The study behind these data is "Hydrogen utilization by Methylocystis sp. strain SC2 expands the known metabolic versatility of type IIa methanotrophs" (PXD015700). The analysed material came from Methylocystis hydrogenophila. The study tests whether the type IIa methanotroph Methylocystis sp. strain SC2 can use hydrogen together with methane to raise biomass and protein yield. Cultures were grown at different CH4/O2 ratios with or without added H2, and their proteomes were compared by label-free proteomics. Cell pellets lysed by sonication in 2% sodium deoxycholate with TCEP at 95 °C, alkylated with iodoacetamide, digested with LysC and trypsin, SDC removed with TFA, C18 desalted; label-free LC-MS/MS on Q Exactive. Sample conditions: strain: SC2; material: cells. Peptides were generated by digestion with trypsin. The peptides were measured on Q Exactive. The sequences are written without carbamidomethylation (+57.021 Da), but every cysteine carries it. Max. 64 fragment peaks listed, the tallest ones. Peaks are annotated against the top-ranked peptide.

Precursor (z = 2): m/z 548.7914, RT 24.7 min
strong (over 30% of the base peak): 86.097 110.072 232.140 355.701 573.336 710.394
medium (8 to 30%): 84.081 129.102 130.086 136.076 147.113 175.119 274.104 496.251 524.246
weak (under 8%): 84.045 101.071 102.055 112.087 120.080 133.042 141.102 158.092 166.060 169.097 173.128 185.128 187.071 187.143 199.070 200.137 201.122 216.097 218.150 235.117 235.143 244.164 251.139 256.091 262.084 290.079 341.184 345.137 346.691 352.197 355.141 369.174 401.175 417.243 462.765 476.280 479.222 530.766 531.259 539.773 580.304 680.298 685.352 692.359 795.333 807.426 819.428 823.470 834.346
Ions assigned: y1 +R 175.119 | y4 +STL 476.280 | y5 +P 573.336 | y6 +H 710.394 | y6^2+ 355.701 | y7 +I 823.470 | y8^2+ +T 462.765 | b3 +GDT 274.104 | b5 +IH 524.246 | y1-NH3 158.092 | y6-H2O^2+ 346.691 | b3-H2O 256.091 | b4-H2O 369.174 | a5 496.251 | HP internal 235.117 | TIH internal 352.197 | immonium L/I 86.097 | immonium H 110.072 | immonium R-NH3 112.087
Assignment: GDTIHPSTLR (confidence 0.99)
Modifications: none
Chemical formula: C46H77N15O16
Calculated monoisotopic mass: 1095.5673 Da
Error: +0.9 ppm
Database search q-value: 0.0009
Stretches of unproven order: G1-D2, S7-L9